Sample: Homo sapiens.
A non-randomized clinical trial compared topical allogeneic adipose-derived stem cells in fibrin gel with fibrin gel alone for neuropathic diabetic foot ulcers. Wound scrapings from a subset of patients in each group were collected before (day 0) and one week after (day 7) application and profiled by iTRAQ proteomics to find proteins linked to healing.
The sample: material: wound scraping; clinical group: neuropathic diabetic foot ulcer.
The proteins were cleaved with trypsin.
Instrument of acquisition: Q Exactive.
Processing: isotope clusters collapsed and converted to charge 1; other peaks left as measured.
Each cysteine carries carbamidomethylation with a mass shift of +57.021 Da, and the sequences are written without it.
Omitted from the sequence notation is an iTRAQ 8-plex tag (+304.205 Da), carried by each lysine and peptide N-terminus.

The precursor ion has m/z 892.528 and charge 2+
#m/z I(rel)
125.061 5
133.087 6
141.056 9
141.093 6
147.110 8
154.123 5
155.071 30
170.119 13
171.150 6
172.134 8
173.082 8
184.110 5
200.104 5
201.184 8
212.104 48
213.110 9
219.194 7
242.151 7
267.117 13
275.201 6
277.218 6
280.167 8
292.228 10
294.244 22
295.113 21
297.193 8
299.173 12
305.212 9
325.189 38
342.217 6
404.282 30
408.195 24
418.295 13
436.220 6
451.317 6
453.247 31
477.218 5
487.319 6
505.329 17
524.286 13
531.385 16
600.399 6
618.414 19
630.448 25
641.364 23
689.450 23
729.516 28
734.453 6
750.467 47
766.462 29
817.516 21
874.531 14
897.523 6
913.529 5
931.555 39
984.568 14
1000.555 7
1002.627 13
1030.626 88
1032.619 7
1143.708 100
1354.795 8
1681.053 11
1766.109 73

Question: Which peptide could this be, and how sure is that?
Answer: VTIAQGGVLPNIQAV (99%)

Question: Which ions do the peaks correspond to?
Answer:
mz,ion
299.173,y3-H2O
305.212,tag ion
325.189,LPN internal
404.282,b1
453.247,PNIQ internal
487.319,b2-H2O
505.329,b2
524.286,PNIQA internal
600.399,b3-H2O
618.414,b3
641.364,y6
689.450,b4
817.516,b5
874.531,b6
931.555,b7
1002.627,a8
1030.626,b8
1143.708,b9
1354.795,b11

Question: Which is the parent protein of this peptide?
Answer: Histone H2A type 1-A (H2AC1, Q96QV6), residues 101 to 115 (not unique: other genes encoding it, 12).